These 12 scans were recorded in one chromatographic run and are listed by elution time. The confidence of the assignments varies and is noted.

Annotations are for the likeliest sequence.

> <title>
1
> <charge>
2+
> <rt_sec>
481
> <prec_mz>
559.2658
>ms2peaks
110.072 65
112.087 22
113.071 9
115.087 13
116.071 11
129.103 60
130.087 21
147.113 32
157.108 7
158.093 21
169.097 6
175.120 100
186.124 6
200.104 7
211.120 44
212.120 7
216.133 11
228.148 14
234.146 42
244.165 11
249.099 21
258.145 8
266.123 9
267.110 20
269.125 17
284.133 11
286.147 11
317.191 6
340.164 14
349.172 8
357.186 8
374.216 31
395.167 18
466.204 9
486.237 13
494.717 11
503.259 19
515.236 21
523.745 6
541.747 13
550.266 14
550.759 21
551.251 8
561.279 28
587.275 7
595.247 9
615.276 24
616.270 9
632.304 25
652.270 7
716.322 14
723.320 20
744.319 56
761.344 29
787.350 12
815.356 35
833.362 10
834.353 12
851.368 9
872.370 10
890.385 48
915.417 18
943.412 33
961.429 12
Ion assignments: {"175.120": "y1 +R", "374.216": "y3 +AQ", "503.259": "y4 +E", "632.304": "y5 +E", "761.344": "y6 +E", "890.385": "y7 +E", "523.745": "y8^2 +R", "228.148": "b2 +AR", "357.186": "b3 +E", "486.237": "b4 +E", "615.276": "b5 +E", "744.319": "b6 +E", "815.356": "b7 +A", "943.412": "b8 +Q", "157.108": "y1-H2O", "158.093": "y1-NH3", "872.370": "y7-H2O", "515.236": "y8-NH3^2", "211.120": "b2-NH3", "340.164": "b3-NH3", "716.322": "a6", "915.417": "a8", "550.266": "precursor-H2O^2", "550.759": "precursor-NH3^2", "200.104": "int. AQ", "112.087": "immonium R-NH3"}
Top hit: AREEEEAQR
Chance of being right: 0.99

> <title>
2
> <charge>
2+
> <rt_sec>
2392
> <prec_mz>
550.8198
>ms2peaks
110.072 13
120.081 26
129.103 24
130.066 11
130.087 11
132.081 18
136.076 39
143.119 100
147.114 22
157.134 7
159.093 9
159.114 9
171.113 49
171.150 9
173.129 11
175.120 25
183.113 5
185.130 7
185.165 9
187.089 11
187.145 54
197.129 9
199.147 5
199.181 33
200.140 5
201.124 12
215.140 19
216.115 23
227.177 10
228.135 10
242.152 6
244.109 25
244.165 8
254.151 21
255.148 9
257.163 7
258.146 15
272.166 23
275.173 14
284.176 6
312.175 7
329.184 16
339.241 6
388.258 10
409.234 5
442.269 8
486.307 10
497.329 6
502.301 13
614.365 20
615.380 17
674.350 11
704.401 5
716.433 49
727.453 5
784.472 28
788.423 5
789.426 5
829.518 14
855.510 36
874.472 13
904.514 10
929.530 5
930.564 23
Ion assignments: {"147.114": "y1 +K", "275.173": "y2 +Q", "388.258": "y3 +L", "615.380": "y5 +NI", "171.113": "b2 +GI", "129.103": "y1-H2O", "130.087": "y1-NH3", "257.163": "y2-H2O", "258.146": "y2-NH3", "143.119": "a2"}
Top hit: GIIDSNILQK
Chance of being right: 0.80
Likely interfering peptide: AVTITLNIQK (2+, m/z 550.84): y4 502.301, y6 716.433, y7 829.518, y8 930.564

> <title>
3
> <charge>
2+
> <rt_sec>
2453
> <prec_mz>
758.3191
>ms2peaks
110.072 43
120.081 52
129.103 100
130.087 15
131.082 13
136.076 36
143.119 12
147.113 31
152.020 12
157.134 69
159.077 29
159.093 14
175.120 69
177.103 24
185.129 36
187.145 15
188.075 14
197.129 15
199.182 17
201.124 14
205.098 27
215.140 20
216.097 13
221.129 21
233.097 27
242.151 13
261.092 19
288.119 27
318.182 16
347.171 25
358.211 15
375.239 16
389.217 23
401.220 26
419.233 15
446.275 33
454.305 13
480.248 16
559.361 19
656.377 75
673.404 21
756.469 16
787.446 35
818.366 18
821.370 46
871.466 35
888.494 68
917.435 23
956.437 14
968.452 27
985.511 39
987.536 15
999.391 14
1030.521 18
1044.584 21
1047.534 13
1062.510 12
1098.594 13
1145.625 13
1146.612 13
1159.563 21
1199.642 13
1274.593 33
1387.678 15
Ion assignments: {"147.113": "y1 +K", "480.248": "y4 +GFE", "821.370": "y7 +PED", "261.092": "b2 +ME", "129.103": "y1-H2O", "130.087": "y1-NH3", "233.097": "a2", "120.081": "immonium F"}
Top hit: METGEFPEDGFEK
Chance of being right: 0.90
Likely interfering peptide: GFLTINSQPAVNGAK (2+, m/z 758.91): b2 205.098, b3 318.182, y4 389.217, b4 419.233, y7 656.377, y9 871.466, y10 985.511, y11 1098.594, y12 1199.642

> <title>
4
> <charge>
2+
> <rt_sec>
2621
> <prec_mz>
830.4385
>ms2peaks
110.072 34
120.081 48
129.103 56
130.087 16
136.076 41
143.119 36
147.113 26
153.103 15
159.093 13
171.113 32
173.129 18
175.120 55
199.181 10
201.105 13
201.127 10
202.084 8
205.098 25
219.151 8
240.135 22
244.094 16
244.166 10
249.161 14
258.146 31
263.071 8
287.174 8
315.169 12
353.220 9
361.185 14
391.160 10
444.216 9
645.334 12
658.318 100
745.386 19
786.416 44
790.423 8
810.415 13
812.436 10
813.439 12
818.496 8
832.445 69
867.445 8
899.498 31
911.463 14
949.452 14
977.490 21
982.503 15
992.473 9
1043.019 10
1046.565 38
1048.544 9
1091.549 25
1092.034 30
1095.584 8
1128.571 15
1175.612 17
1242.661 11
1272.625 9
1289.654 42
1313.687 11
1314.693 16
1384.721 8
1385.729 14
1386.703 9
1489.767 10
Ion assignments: {"175.120": "y1 +R", "361.185": "y3 +GE", "658.318": "y6 +PAE", "786.416": "y7 +K", "899.498": "y8 +L", "1046.565": "y9 +F", "1175.612": "y10 +E", "1289.654": "y11 +N", "645.334": "y11^2", "1489.767": "y13 +SI", "745.386": "y13^2", "171.113": "b2 +AV", "258.146": "b3 +S", "1272.625": "y11-NH3", "1384.721": "y12-H2O", "153.103": "b2-H2O", "240.135": "b3-H2O", "353.220": "b4-H2O", "143.119": "a2", "244.094": "int. NE", "315.169": "int. SIN", "391.160": "int. NEF", "120.081": "immonium F"}
Top hit: AVSINEFLKPAEGER
Chance of being right: 0.99

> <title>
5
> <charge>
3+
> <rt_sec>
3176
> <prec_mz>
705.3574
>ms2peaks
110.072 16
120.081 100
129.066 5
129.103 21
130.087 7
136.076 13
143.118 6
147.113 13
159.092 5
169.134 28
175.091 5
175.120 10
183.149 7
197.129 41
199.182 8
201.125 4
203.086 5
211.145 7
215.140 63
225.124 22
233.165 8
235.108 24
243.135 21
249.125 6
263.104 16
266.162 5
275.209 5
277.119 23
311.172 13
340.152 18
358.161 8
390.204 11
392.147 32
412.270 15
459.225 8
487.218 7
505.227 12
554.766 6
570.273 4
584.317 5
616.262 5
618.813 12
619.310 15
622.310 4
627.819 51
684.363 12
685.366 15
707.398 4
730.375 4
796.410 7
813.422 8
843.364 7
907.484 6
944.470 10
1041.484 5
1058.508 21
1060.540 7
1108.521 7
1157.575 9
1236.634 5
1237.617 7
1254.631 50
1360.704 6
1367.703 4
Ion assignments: {"147.113": "y1 +K", "275.209": "y2 +K", "412.270": "y3 +H", "584.317": "y5 +GD", "685.366": "y6 +T", "813.422": "y7 +Q", "944.470": "y8 +M", "1058.508": "y9 +N", "1157.575": "y10 +V", "1254.631": "y11 +P", "627.819": "y11^2", "1367.703": "y12 +L", "684.363": "y12^2", "243.135": "b2 +EL", "358.161": "b3 +D", "505.227": "b4 +F", "129.103": "y1-H2O", "130.087": "y1-NH3", "1041.484": "y9-NH3", "1236.634": "y11-H2O", "1237.617": "y11-NH3", "618.813": "y11-H2O^2", "619.310": "y11-NH3^2", "225.124": "b2-H2O", "340.152": "b3-H2O", "487.218": "b4-H2O", "616.262": "b5-H2O", "215.140": "a2", "169.134": "int. PV-CO", "183.149": "int. LP-CO", "197.129": "int. PV", "211.145": "int. LP", "235.108": "int. DF-CO", "249.125": "int. FE-CO", "263.104": "int. DF", "266.162": "int. HK", "277.119": "int. FE", "311.172": "int. PVN", "390.204": "int. FEL", "392.147": "int. DFE", "570.273": "int. PVNMQ", "110.072": "immonium H", "120.081": "immonium F"}
Top hit: ELDFELLPVNMQTGDHKK
Chance of being right: 0.99

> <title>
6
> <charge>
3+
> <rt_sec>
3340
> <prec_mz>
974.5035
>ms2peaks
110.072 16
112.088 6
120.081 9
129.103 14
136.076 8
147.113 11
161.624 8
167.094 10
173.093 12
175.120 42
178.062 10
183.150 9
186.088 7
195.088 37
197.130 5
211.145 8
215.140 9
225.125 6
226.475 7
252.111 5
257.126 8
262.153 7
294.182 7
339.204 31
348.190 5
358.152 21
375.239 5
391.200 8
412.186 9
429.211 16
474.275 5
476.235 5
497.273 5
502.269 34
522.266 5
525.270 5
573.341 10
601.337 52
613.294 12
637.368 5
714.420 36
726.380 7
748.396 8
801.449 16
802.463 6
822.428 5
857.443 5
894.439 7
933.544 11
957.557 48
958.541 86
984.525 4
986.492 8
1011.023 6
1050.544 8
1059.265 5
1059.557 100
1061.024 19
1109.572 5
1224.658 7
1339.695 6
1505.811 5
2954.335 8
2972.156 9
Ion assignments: {"147.113": "y1 +K", "476.235": "y4 +AEE", "613.294": "y5 +H", "726.380": "y6 +L", "1224.658": "y11", "1339.695": "y12 +D", "1011.023": "y19^2", "1059.557": "y20^2 +P", "173.093": "b2 +TA", "429.211": "b5 +ANA", "129.103": "y1-H2O", "822.428": "y7-NH3", "1050.544": "y20-H2O^2", "412.186": "b5-NH3", "525.270": "b6-NH3", "257.126": "int. AAN", "294.182": "int. VPP", "348.190": "int. AIY", "522.266": "int. PPAQQ", "110.072": "immonium H", "136.076": "immonium Y"}
Top hit: TAANAIYVPPAQQGSIDLQSGILHAEEK
Chance of being right: 0.90

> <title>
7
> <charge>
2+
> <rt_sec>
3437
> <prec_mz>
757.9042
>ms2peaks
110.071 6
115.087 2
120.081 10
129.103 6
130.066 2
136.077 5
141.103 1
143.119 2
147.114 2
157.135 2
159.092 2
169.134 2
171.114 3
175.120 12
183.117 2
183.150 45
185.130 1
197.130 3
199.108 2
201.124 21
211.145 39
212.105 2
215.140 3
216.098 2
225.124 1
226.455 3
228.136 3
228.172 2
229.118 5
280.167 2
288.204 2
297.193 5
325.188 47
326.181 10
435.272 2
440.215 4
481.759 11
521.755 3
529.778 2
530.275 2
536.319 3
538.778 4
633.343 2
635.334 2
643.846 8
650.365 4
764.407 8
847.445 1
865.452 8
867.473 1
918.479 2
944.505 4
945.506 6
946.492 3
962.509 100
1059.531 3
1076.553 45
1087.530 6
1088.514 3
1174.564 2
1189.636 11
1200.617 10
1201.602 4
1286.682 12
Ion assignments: {"175.120": "y1 +R", "288.204": "y2 +I", "435.272": "y3 +F", "536.319": "y4 +T", "650.365": "y5 +N", "764.407": "y6 +N", "962.509": "y8 +PT", "481.759": "y8^2", "1076.553": "y9 +N", "538.778": "y9^2", "1189.636": "y10 +L", "1286.682": "y11 +P", "643.846": "y11^2", "229.118": "b2 +DI", "865.452": "b8", "633.343": "y5-NH3", "944.505": "y8-H2O", "1059.531": "y9-NH3", "529.778": "y9-H2O^2", "635.334": "y11-NH3^2", "847.445": "b8-H2O", "201.124": "a2", "171.114": "int. PT-CO", "183.150": "int. IP-CO", "199.108": "int. PT", "211.145": "int. IP", "212.105": "int. NP", "216.098": "int. TN", "228.136": "int. LN", "325.188": "int. PLN", "120.081": "immonium F", "530.275": "y9-H2O^2 iso1"}
Top hit: DIPLNPTNNTFIR
Chance of being right: 0.99

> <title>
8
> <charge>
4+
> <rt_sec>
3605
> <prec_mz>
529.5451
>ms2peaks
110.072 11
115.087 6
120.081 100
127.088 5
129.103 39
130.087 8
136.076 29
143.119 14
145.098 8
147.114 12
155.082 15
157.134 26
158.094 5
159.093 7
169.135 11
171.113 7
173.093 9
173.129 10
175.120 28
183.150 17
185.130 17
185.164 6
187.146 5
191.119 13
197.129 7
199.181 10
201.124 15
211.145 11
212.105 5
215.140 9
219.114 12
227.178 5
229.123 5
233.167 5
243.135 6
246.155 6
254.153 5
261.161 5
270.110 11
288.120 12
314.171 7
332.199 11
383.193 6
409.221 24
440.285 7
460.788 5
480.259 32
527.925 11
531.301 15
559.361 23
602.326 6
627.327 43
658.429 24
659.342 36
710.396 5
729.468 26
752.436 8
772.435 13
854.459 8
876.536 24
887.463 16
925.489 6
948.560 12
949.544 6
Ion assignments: {"175.120": "y1 +R", "246.155": "y2 +A", "409.221": "y3 +Y", "480.259": "y4 +A", "627.327": "y5 +F", "314.171": "y5^2", "854.459": "y8 +GGI", "925.489": "y9 +A", "752.436": "b8", "948.560": "b10 +PV", "158.094": "y1-NH3", "254.153": "int. GPV", "332.199": "int. IFA", "383.193": "int. PIGD", "120.081": "immonium F", "136.076": "immonium Y"}
Top hit: LKPIGDAGPVIEAGGIFAYAR
Chance of being right: 0.90

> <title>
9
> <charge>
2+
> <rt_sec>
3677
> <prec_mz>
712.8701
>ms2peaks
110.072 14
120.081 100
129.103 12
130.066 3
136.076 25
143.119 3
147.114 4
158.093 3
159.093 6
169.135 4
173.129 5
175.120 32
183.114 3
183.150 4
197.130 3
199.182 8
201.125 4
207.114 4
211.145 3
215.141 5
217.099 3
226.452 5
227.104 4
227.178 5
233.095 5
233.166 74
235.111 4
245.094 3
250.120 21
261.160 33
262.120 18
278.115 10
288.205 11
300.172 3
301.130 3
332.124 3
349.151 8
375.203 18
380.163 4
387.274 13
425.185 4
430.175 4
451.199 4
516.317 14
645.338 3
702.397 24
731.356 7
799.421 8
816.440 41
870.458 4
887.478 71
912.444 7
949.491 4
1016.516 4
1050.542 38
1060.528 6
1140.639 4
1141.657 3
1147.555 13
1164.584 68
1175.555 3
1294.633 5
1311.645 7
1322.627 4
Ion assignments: {"175.120": "y1 +R", "288.205": "y2 +L", "387.274": "y3 +V", "516.317": "y4 +E", "702.397": "y5 +W", "816.440": "y6 +N", "887.478": "y7 +A", "1050.542": "y8 +Y", "1164.584": "y9 +N", "1311.645": "y10 +F", "261.160": "b2 +LF", "375.203": "b3 +N", "158.093": "y1-NH3", "799.421": "y6-NH3", "870.458": "y7-NH3", "1147.555": "y9-NH3", "1294.633": "y10-NH3", "233.166": "a2", "250.120": "int. NY-CO", "262.120": "int. FN", "278.115": "int. NY", "301.130": "int. NW", "349.151": "int. NYA", "425.185": "int. FNY", "430.175": "int. NWE", "120.081": "immonium F", "136.076": "immonium Y", "159.093": "immonium W"}
Top hit: LFNYANWEVLR
Chance of being right: 0.99

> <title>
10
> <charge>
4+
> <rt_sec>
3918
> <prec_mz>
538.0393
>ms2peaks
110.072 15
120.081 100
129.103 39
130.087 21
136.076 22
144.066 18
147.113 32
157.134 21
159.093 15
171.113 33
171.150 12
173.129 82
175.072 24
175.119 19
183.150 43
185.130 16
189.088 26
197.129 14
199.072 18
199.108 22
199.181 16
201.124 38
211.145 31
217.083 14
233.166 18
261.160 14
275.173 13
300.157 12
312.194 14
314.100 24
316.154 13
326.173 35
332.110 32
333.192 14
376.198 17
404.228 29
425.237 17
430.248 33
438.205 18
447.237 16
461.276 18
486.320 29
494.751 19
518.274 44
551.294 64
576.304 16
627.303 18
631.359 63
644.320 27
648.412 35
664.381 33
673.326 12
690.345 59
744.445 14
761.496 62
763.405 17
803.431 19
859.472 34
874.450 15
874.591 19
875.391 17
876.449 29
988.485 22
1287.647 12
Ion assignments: {"175.119": "y1 +R", "333.192": "y3 +TG", "404.228": "y4 +A", "551.294": "y5 +F", "664.381": "y6 +L", "875.391": "b8", "438.205": "b8^2", "988.485": "b9 +I", "494.751": "b9^2", "1287.647": "b12 +LAD", "644.320": "b12^2", "300.157": "int. LAD", "110.072": "immonium H", "120.081": "immonium F"}
Top hit: VHTDHGEVILADVVLFATGR
Chance of being right: 0.90
Likely interfering peptide: DSPLDVIAINDTGGVK (3+, m/z 538.62): y1 147.113, y5 461.276, y6 576.304, b6 627.303, y7 690.345, y8 803.431

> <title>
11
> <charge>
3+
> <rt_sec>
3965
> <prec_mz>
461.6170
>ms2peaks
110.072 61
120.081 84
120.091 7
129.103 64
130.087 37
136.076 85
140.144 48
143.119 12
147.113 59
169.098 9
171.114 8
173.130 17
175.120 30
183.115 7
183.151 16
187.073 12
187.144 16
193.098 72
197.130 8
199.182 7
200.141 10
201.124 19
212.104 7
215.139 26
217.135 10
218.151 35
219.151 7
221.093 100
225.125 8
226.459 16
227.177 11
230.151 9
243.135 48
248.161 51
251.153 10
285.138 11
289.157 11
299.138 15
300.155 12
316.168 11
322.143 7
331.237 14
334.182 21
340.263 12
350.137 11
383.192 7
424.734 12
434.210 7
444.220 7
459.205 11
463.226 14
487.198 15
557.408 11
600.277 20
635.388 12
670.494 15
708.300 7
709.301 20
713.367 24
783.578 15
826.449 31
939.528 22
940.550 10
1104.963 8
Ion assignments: {"147.113": "y1 +K", "218.151": "y2 +A", "331.237": "y3 +L", "557.408": "y5 +LL", "670.494": "y6 +L", "783.578": "y7 +L", "635.388": "y11^2", "201.124": "b2 +IS", "463.226": "b4 +DF", "600.277": "b5 +H", "713.367": "b6 +L", "826.449": "b7 +L", "939.528": "b8 +L", "129.103": "y1-H2O", "130.087": "y1-NH3", "200.141": "y2-H2O", "183.115": "b2-H2O", "173.130": "a2", "340.263": "int. LLL", "350.137": "int. SDF", "487.198": "int. SDFH", "110.072": "immonium H", "120.081": "immonium F"}
Top hit: ISDFHLLLLLAK
Chance of being right: 0.99

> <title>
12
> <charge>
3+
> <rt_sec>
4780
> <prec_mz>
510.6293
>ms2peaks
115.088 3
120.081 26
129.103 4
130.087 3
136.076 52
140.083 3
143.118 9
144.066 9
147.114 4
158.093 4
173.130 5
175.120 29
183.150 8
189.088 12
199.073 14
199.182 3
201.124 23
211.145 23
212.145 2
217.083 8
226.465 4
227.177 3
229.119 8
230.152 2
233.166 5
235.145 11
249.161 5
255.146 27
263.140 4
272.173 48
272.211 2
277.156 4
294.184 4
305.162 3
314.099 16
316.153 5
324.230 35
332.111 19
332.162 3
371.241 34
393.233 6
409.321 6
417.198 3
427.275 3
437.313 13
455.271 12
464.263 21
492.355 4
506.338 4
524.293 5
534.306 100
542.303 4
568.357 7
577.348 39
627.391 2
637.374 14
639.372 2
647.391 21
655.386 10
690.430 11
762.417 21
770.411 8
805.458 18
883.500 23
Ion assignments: {"175.120": "y1 +R", "272.173": "y2 +P", "371.241": "y3 +V", "534.306": "y4 +Y", "647.391": "y5 +I", "762.417": "y6 +D", "211.145": "b2 +IP", "324.230": "b3 +L", "437.313": "b4 +L", "568.357": "b5 +M", "655.386": "b6 +S", "883.500": "b8 +LD", "158.093": "y1-NH3", "255.146": "y2-NH3", "637.374": "b6-H2O", "183.150": "a2", "409.321": "a4", "627.391": "a6", "173.130": "int. SL-CO", "199.182": "int. LL-CO", "201.124": "int. SL", "227.177": "int. LL", "229.119": "int. LD", "235.145": "int. YV-CO", "249.161": "int. IY-CO", "263.140": "int. YV", "277.156": "int. IY", "316.153": "int. SLD", "455.271": "int. PLLM", "542.303": "int. PLLMS", "136.076": "immonium Y"}
Top hit: IPLLMSLDIYVPR
Chance of being right: 0.99
Likely interfering peptide: DTDILAAFR (2+, m/z 511.27): b2 217.083, b3 332.111, y4 464.263, y5 577.348, y6 690.430, y7 805.458

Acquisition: The proteins underwent trypsin digestion. Note that fragmentation was by HCD.